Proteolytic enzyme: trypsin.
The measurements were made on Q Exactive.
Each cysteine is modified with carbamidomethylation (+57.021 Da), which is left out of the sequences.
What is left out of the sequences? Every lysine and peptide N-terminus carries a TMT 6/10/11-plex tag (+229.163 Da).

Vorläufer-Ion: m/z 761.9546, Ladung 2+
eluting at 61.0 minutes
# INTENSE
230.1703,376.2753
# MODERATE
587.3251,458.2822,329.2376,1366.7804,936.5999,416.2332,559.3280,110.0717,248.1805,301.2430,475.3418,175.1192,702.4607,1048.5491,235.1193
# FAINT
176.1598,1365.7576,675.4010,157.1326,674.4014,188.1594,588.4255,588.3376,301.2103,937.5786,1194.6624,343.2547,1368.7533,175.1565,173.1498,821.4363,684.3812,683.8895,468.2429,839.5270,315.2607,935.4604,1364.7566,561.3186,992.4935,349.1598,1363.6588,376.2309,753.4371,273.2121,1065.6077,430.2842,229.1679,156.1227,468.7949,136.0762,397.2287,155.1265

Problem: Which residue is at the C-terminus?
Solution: It is lysine (K).

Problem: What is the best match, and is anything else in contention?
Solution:
1) VEEPHNLVK, 99%

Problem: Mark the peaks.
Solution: 230.1703 (cleaved tag), 376.2753 (y1), 587.3251 (b3), 458.2822 (b2), 329.2376 (b1), 936.5999 (y6), 559.3280 (a3), 110.0717 (H immonium), 301.2430 (a1), 475.3418 (y2), 702.4607 (y4), 1048.5491 (b7), 235.1193 (internal-PH), 588.4255 (y3), 1194.6624 (y8), 821.4363 (b5), 684.3812 (b4), 468.2429 (b6²⁺), 839.5270 (y5), 935.4604 (b6), 349.1598 (internal-PHN), 753.4371 (prec-NH3²⁺), 1065.6077 (y7), 430.2842 (a2), 468.7949 (y6²⁺)

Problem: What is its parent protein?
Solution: Albumin (ALB, P49064), residues 405 to 413.